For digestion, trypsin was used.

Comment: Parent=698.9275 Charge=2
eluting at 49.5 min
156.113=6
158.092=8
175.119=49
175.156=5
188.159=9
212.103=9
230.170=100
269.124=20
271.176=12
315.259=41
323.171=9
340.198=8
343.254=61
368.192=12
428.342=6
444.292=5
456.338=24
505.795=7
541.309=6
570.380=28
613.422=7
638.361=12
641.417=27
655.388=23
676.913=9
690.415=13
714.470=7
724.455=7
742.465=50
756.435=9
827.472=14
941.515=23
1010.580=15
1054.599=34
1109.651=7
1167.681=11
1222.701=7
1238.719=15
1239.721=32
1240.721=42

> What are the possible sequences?
* (tmt)-LLNATPNGVIR	almost certain, 99%

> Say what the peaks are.
175.119 = y1, 444.292 = y4, 655.388 = y6, 756.435 = y7, 827.472 = y8, 941.515 = y9, 1054.599 = y10, 343.254 = b1, 456.338 = b2, 570.380 = b3, 641.417 = b4, 742.465 = b5, 1010.580 = b8, 1109.651 = b9, 158.092 = y1-NH3, 271.176 = y2-NH3, 541.309 = y5-NH3, 638.361 = y6-NH3, 724.455 = b5-H2O, 315.259 = a1, 428.342 = a2, 613.422 = a4, 714.470 = a5, 690.415 = precursor-NH3++, 212.103 = int. PN, 269.124 = int. PNG, 368.192 = int. PNGV, 230.170 = whole tag

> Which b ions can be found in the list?
b1, b2, b3, b4, b5, b8 and b9.

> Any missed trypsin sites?
Missed sites: 0.

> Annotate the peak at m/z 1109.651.
m/z 1109.651 corresponds to b9, i.e. the first 9 residues (LLNATPNGV), charge 1+.

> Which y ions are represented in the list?
y1, y4, y6, y7, y8, y9 and y10.